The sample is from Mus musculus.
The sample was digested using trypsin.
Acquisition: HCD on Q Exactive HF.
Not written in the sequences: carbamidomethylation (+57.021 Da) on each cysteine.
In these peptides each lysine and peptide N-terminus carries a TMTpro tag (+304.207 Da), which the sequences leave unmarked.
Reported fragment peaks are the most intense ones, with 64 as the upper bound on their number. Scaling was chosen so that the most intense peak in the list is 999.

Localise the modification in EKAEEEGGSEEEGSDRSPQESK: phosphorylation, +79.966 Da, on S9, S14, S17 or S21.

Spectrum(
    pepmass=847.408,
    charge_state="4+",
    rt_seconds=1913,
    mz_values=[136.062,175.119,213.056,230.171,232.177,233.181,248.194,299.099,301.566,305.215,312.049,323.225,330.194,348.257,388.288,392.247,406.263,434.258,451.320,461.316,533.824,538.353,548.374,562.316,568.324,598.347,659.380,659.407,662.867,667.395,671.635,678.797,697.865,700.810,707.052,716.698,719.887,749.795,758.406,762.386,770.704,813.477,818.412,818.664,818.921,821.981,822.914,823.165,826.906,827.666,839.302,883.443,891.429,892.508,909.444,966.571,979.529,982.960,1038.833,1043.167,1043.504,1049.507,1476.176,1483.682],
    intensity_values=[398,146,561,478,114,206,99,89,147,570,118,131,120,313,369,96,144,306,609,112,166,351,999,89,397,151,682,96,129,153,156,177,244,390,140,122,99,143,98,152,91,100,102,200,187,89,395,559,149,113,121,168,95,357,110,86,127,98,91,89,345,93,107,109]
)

Judged by y10²⁺ at 697.865, y11²⁺ at 762.386 and y12²⁺ at 826.906, the fit is to S9 and not to S14. What is seen for y7²⁺ at 568.324, y10²⁺ at 697.865 and y11²⁺ at 762.386 fits S9 and does not fit S17. Fits S9, not S21: y2 at 538.353, y7²⁺ at 568.324 and y5 at 892.508. The site is S9, that is, EKAEEEGGS(ph)EEEGSDRSPQESK.

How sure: near certain
Peak assignments: whole tag at 305.22; a1 at 406.26; b1 at 434.26; y1 at 451.32; b4²⁺ at 533.82; y2 at 538.35; y7²⁺ at 568.32; b5²⁺ at 598.35; b6²⁺ at 662.87; y3 at 667.40; y10²⁺ at 697.87; b8²⁺ at 719.89; y11²⁺ at 762.39; b10-H3PO4²⁺ at 818.92; precursor-H3PO4⁴⁺ at 822.91; precursor-H3PO4⁴⁺ isotope at 823.17; y12²⁺ at 826.91; b11-H3PO4²⁺ at 883.44; y13²⁺ at 891.43; y5 at 892.51; y16-H3PO4²⁺ at 982.96